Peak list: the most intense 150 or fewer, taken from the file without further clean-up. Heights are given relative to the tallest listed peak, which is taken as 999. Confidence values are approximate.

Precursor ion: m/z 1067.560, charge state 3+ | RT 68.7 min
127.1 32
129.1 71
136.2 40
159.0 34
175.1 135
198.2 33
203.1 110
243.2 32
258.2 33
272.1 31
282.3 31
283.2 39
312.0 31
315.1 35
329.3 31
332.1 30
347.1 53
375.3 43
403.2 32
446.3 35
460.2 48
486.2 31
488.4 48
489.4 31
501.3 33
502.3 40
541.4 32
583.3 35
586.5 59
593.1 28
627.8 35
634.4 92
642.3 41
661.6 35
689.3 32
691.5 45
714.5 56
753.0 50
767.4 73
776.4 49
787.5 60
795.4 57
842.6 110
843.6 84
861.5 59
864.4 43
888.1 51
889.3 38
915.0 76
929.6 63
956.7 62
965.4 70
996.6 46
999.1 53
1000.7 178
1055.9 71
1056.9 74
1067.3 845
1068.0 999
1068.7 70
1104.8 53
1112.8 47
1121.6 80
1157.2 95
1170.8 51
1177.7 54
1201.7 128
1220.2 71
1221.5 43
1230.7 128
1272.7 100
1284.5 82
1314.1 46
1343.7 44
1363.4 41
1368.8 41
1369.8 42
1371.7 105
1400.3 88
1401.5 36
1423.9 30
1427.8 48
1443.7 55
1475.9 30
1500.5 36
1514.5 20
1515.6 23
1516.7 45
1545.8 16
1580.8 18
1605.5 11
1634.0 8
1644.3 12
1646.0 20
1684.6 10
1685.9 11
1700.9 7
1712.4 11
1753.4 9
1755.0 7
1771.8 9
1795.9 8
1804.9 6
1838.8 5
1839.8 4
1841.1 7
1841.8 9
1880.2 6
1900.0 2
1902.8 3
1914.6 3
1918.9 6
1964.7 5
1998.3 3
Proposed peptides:
* QRFFTDNVPALVQGFHAAPQDVKPNYLK: 90%
Molecular formula: C148H222N40O40 | Theoretical neutral mass: 3199.6567 Da | Backbone bonds with an ion: 10 of 27 | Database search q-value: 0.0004 | Source protein: MMS19 nucleotide excision repair protein homolog (MMS19, Q96T76) | Position in protein: 866-893 | Neutral mass: 3199.658 Da | Order not fixed by the main ion series: Q1-D6, N7-L11, V12-Q13, F15-H16, P19-D21, P24-K28
Matched peaks:
mz,ion
1000.7,b18++
1201.7,y10+
1371.7,b12-NH3+
1272.7,y11+
634.4,y5+
1284.5,b23++
1220.2,b22++
129.1,y1-H2O+
965.4,b17++
929.6,b16++
956.7,y17++
787.5,b14++
861.5,y7+
795.4,b6+
1170.8,b21++
1516.7,b13+
1343.7,y12+
136.2,immonium Y
243.2,y2-NH3+
1795.9,y16-NH3+
1841.1,b16-NH3+

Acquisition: Sampled organism(s): Homo sapiens. The sample: strain: HEK; material: cell lysate; extract: GFP-Trap immunoprecipitation, on-bead trypsin/LysC digest; time: 2 days after transfection. Cleavage enzyme: trypsin. These are HCD spectra acquired on Orbitrap Fusion. The fragment scans are low resolution (about ±0.5 m/z).